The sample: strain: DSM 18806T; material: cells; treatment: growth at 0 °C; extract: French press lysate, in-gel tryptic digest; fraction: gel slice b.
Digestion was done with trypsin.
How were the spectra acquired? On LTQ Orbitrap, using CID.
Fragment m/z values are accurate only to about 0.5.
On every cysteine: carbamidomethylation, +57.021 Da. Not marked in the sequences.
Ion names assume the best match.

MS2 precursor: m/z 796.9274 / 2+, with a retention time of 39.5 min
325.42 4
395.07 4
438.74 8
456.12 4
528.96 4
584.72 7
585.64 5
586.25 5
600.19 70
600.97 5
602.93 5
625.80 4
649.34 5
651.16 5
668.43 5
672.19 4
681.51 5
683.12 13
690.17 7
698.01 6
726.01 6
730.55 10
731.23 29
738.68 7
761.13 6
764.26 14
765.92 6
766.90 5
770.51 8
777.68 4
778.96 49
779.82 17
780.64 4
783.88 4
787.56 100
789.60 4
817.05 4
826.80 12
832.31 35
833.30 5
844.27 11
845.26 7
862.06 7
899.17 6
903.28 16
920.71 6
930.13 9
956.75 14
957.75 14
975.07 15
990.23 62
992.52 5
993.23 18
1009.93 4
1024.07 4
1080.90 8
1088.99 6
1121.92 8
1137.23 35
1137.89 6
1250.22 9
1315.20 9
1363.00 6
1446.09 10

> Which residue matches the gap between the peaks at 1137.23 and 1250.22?
Observed 112.99, residue mass 113.08, matched to leucine or isoleucine (L/I).

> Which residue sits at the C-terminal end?
Lysine, i.e. K.

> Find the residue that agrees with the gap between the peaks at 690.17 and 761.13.
They sit 70.96 apart, and that matches alanine (A) (residue mass 71.04).

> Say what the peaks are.
456.12  b4
586.25  b5-NH3
600.19  y5
625.80  y11^2
672.19  b6-H2O
690.17  b6
731.23  y6
761.13  b7
787.56  precursor-H2O^2
832.31  y7
833.30  y7 13C
844.27  b8-H2O
903.28  y8
990.23  y9
993.23  b9
1137.23  y10
1250.22  y11

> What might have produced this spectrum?
QTLLFSATMPDQIK (confidence 99%)

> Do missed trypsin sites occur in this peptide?
None.

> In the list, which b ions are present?
b4, b6, b7 and b9.

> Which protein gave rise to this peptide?
DEAD-box ATP-dependent RNA helicase CshA (cshA, A0A2T5IF61), residues 176 to 189.

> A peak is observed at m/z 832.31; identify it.
It is y7 at m/z 832.31: the last 7 residues (TMPDQIK), charge 1+.